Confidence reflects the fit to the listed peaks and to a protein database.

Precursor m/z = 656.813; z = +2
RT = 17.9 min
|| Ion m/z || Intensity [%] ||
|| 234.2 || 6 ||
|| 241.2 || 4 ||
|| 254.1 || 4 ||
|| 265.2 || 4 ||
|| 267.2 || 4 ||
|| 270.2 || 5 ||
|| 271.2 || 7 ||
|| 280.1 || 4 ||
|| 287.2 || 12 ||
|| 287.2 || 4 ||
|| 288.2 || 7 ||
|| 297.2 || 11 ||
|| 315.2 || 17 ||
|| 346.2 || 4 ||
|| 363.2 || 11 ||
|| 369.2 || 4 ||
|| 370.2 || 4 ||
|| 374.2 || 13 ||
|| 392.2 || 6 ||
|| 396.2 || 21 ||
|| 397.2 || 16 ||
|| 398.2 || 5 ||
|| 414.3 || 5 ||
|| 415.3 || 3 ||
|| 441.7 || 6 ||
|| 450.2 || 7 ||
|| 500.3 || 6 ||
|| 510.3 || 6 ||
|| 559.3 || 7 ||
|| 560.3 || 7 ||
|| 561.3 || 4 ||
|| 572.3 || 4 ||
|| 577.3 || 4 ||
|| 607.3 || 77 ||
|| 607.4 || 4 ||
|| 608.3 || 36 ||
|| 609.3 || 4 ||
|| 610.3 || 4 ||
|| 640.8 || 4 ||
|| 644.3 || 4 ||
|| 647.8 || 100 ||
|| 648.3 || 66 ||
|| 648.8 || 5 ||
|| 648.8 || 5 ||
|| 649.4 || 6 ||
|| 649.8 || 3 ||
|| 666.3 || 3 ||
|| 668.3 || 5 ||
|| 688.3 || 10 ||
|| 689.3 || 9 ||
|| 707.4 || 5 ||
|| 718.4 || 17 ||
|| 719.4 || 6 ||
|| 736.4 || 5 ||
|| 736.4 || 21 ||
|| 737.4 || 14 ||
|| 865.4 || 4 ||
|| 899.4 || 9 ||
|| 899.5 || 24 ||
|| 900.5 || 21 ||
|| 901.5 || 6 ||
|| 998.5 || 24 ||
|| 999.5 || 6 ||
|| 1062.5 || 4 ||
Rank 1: QWVYEPFESK, 0.99
Intensity explained: 54%
Cleavages seen: 7 of 9
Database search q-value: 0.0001
Protein: GPI inositol-deacylase (BST1, P43571)
Location: 635-644
Species: Saccharomyces cerevisiae
Observed mass: 1311.611 Da
Ions assigned: y2 234.2, a2 287.2, b2-H2O 297.2, b2 315.2, y3-NH3 346.2, y3 363.2, b3-H2O 396.2, b3 414.3, y7^2 450.2, y4 510.3, b4-H2O 559.3, b4-NH3 560.3, b4 577.3, y5 607.3, prec-H2O^2 647.8, b5-H2O 688.3, y6-H2O 718.4, y6 736.4, y7 899.5, y8 998.5, y8 isotope 999.5, b8-NH3 1062.5

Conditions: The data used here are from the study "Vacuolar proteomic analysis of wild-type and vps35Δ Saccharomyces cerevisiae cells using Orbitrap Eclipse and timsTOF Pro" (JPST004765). Sample: Saccharomyces cerevisiae. Proteins were digested with trypsin. Fragment tolerance: 0.5 m/z.